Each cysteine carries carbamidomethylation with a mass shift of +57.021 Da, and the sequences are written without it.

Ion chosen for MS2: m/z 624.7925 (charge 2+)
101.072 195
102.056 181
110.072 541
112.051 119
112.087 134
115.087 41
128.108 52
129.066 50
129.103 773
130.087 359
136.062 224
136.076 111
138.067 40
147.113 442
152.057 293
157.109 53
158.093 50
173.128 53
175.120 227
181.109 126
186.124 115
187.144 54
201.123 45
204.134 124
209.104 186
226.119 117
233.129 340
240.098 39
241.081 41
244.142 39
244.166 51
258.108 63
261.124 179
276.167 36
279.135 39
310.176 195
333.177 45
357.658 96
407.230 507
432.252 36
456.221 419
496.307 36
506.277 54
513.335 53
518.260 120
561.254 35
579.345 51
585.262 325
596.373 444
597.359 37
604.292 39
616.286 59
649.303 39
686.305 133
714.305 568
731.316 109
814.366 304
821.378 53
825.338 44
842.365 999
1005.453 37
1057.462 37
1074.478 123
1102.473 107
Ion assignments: 147.113 (y1), 310.176 (y2), 407.230 (y3), 1005.453 (y8), 244.142 (b2), 456.221 (b4), 585.262 (b5), 714.305 (b6), 357.658 (b6^2), 842.365 (b7), 1102.473 (b9), 129.103 (y1-18), 130.087 (y1-17), 518.260 (y4-17), 1074.478 (y9-18), 825.338 (b7-17), 814.366 (a7), 616.286 (prec-17^2), 226.119 (internal QP), 233.129 (internal PY-28), 240.098 (internal EQ-18), 258.108 (internal EQ), 261.124 (internal PY), 101.072 (Q immonium), 102.056 (E immonium), 112.087 (R-17 immonium), 136.076 (Y immonium)
Interpretation: RSPDEEQPYK (0.90)
Elemental formula: C53H81N15O20 | Matched intensity: 65% | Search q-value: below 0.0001 | Neutral mass: 1247.570 Da | Stretches of unproven order: R1-S2, P3-D4

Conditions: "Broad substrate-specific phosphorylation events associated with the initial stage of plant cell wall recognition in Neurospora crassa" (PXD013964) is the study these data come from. The sample derives from Neurospora crassa. enzyme=trypsin. Mass spectrometer used: Q Exactive.